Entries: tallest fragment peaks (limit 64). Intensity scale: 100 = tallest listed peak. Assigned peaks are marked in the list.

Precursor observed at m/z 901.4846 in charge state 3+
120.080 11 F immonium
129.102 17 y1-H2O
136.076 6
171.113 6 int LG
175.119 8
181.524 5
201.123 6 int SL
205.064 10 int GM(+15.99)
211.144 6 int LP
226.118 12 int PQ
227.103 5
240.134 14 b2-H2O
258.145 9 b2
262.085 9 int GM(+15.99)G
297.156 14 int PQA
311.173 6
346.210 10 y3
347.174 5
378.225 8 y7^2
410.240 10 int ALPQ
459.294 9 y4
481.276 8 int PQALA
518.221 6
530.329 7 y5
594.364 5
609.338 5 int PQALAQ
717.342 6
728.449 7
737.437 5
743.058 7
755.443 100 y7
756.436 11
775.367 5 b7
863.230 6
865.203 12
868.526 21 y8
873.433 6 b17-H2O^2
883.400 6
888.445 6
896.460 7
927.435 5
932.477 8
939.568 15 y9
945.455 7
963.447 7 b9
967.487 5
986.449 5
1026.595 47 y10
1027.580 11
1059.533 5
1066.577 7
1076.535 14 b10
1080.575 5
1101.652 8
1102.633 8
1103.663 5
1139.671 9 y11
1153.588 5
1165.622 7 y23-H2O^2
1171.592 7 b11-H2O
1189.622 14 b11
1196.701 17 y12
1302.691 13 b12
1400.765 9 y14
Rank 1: EKPTFGDTSLLLGM(+15.99)GLSALPQALAQK, probability 99%
Molecular formula: C120H200N30O38S | Bond coverage: 15 of 25 | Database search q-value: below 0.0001 | Taxon: Toxoplasma gondii | Measured neutral mass: 2701.432 Da

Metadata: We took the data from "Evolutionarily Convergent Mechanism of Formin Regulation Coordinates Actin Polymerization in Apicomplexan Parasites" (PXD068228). Taxonomy: Toxoplasma gondii ME49. The sample: strain: ME49; extract: in-gel tryptic digest. The digesting enzyme was trypsin. Instrument of acquisition: Orbitrap Eclipse.